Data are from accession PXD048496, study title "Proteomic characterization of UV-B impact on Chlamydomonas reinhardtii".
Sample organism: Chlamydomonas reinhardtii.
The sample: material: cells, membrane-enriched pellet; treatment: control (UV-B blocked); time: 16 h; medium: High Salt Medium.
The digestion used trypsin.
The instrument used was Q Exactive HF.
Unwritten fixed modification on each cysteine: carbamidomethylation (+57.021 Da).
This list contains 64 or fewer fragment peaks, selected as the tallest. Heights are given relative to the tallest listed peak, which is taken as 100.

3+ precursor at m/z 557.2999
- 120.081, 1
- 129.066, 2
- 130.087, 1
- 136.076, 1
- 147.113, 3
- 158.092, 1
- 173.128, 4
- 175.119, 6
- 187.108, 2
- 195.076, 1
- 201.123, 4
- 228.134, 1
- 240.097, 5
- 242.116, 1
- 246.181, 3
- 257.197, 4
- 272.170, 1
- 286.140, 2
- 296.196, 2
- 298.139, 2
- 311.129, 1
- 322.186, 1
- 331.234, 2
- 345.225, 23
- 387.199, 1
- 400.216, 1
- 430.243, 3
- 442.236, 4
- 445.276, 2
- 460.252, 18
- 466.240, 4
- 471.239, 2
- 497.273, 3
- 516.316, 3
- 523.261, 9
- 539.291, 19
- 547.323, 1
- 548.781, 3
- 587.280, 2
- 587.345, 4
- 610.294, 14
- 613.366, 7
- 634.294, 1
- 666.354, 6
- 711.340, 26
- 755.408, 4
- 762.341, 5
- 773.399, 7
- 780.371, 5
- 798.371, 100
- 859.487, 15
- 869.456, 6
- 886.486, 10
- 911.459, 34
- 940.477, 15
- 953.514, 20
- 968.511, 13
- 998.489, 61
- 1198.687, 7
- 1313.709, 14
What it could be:
1) EQVDAARAELAAAQVK, 0.90
Modifications: none; Formula: C70H120N22O25; Theoretical neutral mass: 1668.8795 Da; Error: -1.0 ppm; Share of listed intensity explained: 8%; Bonds covered: 7 of 15; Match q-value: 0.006; Protein: NAD(P)-binding domain-containing protein (CHLRE_06g269050v5, A0A2K3DN68); Species: Chlamydomonas reinhardtii; Stretches of unproven order: E1-V3, A5-L10, A13-Q14
Matched peaks: 147.11 is y1 +K, 246.18 is y2 +V, 445.28 is y4 +AQ, 516.32 is y5 +A, 587.35 is y6 +A, 1198.69 is y12, 1313.71 is y13 +D, 130.09 is y1-NH3, 240.10 is b2-H2O
Looks chimeric with: ISISTSGGSFR (2+), giving 175.12 is y1, 201.12 is b2, 322.19 is y2, 466.24 is y4, 523.26 is y5, 610.29 is y6, 711.34 is y7, 798.37 is y8, 911.46 is y9, 998.49 is y10